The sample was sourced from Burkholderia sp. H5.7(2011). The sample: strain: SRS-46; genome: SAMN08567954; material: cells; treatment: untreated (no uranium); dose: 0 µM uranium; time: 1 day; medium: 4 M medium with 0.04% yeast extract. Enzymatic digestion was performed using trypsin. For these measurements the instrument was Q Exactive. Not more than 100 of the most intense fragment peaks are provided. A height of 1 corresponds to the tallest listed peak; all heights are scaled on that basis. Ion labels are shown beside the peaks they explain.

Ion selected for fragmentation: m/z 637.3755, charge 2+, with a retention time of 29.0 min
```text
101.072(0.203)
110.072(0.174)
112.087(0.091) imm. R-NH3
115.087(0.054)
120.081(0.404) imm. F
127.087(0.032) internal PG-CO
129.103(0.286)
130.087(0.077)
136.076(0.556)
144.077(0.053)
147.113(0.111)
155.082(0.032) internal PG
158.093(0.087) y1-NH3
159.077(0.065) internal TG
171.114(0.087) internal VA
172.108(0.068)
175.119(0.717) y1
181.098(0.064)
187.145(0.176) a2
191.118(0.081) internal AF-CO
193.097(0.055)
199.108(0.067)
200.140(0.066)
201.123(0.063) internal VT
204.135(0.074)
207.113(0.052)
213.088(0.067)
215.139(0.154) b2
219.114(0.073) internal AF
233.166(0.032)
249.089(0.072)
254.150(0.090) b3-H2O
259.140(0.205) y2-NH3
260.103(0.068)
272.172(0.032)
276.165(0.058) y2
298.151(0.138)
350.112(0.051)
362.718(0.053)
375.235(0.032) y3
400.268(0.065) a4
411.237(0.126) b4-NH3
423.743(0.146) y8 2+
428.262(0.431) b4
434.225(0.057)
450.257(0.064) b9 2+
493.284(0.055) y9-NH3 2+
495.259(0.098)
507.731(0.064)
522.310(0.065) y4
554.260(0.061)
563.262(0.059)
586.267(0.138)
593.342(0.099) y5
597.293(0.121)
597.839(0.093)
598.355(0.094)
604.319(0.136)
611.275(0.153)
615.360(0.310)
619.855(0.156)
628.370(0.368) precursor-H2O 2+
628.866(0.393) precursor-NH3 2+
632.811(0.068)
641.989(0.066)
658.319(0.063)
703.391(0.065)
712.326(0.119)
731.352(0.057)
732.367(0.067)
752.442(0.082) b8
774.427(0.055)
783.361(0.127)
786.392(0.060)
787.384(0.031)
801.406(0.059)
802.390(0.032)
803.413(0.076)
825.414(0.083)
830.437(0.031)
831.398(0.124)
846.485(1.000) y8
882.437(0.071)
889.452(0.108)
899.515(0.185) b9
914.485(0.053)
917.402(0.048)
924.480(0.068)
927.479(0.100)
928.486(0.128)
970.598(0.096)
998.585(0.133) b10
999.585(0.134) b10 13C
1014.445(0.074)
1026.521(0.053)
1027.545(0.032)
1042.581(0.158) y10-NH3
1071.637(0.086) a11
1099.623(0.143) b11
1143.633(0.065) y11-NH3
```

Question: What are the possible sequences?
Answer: LTGRPGVAFVTR
Reliability: firm

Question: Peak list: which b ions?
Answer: b2, b4, b8, b9, b10 and b11.

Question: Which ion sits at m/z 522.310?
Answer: The annotation at m/z 522.310 is y4, which stands for the last 4 residues (FVTR), charge 1+.

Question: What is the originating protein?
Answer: Thiamine pyrophosphate-binding protein (WI38_07445, A0A102LIZ0, Burkholderia ubonensis), residues 73 to 84 (other genes whose proteins hold it: 13).